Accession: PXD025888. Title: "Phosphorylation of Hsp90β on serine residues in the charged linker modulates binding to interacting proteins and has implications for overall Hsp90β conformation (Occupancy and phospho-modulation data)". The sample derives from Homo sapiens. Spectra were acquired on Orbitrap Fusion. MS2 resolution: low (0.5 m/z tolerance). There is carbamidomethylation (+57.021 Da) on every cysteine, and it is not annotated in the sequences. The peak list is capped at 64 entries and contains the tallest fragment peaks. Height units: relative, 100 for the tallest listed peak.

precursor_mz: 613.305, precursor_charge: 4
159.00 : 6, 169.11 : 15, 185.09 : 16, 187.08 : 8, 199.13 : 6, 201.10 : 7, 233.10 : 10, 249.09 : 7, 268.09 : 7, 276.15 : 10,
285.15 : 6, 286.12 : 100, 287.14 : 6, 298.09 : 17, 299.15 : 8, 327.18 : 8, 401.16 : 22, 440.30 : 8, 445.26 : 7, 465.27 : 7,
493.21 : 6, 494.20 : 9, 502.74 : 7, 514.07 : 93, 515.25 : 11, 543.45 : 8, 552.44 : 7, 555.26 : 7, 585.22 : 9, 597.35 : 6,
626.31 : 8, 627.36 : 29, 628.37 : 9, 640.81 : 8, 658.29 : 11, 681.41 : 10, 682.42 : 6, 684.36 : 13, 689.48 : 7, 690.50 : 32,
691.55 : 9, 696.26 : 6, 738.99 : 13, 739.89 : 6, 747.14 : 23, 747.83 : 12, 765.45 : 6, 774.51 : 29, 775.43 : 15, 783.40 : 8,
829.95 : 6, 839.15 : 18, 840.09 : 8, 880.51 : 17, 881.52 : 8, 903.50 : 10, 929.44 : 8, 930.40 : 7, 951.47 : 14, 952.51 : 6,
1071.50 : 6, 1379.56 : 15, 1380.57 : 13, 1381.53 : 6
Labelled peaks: a2 (159.00), b2-H2O (169.11), y1 (185.09), b2 (187.08), y3 2+ (201.10), y2-H2O (268.09), y2 (286.12), y3 (401.16), y4 (514.07), y4 isotope (515.25), b11-H2O 2+ (543.45), b11 2+ (552.44), y5 (627.36), y5 isotope (628.37), b13-H2O 2+ (681.41), b19 3+ (684.36), b13 2+ (690.50), b14 2+ (738.99), b15-H2O 2+ (765.45), b15 2+ or y6 (774.51), b16-H2O 2+ (829.95), b16 2+ (839.15), y7 (903.50), y9 (1071.50), b13 (1379.56), b13 isotope (1380.57)
ID: VSGQGLHEGHTFEPAEFIIDTR(+10.01)
Reliability: 0.99
Not ruled out: none close
Modifications: a heavy SILAC label on R22; Monoisotopic mass: 2449.1902 Da; Share of listed intensity explained: 60%; Organism: Homo sapiens; Measured neutral mass: 2449.191 Da